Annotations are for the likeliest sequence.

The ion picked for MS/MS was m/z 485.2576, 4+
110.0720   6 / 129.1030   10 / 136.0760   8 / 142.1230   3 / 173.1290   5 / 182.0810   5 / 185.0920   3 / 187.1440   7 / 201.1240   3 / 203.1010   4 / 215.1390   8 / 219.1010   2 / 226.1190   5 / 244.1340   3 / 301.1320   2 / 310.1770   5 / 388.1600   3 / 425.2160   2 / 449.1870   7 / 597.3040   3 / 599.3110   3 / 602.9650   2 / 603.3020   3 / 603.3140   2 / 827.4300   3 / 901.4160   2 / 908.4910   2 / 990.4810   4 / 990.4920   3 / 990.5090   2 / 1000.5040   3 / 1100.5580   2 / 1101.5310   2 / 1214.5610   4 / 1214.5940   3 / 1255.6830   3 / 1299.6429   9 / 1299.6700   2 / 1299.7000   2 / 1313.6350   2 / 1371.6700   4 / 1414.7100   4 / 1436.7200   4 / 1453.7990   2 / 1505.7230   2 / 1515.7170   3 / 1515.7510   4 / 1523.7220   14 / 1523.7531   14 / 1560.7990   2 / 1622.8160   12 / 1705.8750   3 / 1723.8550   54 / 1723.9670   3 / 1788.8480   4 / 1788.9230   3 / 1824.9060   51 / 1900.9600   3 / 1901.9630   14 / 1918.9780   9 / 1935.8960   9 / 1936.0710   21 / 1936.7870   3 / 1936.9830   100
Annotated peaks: 1723.86 y14, 1824.91 y15, 1523.75 y12, 1622.82 y13, 136.08 imm Y, 215.14 b2, 187.14 a2, 110.07 imm H, 310.18 y2, 182.08 y1, 1414.71 b12, 1436.72 y11, 1705.88 y14-18, 388.16 internal SHY, 908.49 y7, 1505.72 y12-18, 1299.67 y10, 425.22 internal TVSH
Rank 1: ITTVSHYLDREVVDKY
Probability correct: 99%
Next best: -
PTMs: none; Formula: C87H136N22O28; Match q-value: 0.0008; Species: Homo sapiens; Precursor neutral mass: 1937.001 Da; Stretches of unproven order: Y7-D9, R10-V12, V13-D14

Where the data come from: The sample comes from Homo sapiens. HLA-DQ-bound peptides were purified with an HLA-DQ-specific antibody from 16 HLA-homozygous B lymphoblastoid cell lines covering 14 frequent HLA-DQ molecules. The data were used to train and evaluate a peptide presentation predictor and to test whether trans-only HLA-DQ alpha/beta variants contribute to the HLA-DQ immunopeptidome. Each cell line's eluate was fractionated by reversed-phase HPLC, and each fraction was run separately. Recorded for this sample: run type: fraction series; strain: IHW09061; material: HLA-homozygous B lymphoblastoid cells; medium: RPMI with 15% fetal bovine serum and sodium pyruvate; extract: HLA-DQ-bound peptides (SPVL3 antibody affinity eluate); fraction: RP-HPLC fraction 21. Which protease was used? None; the peptides were measured undigested. For these measurements the instrument was TripleTOF 5600.